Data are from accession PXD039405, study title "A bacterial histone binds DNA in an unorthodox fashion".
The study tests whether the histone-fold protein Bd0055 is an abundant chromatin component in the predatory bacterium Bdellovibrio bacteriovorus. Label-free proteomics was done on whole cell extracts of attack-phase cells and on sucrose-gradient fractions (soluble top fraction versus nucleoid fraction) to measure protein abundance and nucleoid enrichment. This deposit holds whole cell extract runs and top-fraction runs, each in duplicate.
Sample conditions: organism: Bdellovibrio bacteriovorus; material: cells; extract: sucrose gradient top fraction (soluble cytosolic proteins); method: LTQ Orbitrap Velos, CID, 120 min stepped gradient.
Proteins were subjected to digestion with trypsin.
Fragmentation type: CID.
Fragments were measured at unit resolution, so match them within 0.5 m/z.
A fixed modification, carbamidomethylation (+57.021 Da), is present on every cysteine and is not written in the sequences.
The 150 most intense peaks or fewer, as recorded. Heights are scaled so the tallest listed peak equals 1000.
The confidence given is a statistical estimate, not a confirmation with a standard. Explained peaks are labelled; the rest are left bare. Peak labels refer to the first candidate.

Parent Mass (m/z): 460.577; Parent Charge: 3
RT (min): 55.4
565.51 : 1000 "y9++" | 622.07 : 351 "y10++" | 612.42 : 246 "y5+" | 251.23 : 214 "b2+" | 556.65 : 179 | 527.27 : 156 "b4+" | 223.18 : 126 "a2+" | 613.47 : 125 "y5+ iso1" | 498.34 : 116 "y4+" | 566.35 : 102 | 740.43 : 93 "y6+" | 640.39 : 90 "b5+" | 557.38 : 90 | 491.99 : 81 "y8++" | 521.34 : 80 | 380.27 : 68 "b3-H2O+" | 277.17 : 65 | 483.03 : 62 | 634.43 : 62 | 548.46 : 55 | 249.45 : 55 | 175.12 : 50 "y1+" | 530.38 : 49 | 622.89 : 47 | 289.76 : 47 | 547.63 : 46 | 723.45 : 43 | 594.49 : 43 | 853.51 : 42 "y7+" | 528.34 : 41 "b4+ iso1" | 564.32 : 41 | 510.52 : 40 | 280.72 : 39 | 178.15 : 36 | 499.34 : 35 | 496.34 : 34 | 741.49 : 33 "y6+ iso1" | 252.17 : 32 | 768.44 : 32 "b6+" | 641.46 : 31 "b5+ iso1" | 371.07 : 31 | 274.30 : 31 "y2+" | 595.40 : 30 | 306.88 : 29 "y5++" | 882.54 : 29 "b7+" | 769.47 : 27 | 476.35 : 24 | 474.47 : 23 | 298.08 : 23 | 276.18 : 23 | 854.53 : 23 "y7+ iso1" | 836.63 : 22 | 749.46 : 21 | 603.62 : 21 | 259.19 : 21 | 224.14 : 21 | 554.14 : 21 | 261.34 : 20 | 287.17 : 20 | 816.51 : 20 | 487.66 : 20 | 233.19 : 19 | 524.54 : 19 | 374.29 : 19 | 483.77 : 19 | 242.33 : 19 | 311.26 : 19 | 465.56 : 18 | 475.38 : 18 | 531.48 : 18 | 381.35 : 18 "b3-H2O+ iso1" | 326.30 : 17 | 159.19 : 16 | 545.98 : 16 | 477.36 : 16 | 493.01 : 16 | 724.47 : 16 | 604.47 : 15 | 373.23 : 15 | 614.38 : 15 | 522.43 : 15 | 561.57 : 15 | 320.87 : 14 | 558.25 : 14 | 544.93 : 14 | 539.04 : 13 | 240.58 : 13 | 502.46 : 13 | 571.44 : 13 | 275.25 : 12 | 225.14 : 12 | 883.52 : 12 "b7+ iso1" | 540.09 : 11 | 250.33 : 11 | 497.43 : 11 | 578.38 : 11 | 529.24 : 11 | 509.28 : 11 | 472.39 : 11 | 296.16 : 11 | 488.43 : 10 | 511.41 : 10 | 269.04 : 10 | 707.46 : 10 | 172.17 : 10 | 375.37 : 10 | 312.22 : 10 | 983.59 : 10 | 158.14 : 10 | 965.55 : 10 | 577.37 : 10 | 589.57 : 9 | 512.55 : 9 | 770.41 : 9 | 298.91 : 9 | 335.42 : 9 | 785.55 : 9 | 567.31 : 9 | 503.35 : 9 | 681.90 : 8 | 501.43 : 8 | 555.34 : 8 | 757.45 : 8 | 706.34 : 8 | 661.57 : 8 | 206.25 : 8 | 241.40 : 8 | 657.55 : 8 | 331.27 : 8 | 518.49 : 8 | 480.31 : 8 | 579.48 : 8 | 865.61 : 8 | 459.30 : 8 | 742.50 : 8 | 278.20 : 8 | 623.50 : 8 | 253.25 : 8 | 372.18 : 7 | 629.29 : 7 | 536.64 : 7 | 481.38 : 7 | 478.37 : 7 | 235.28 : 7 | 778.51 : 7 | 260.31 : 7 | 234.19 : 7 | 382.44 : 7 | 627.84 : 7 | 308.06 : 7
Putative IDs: {"HLFEIQNHSVR": "99%"}
Bonds covered: 9 of 10
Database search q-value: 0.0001
Precursor neutral mass: 1378.709 Da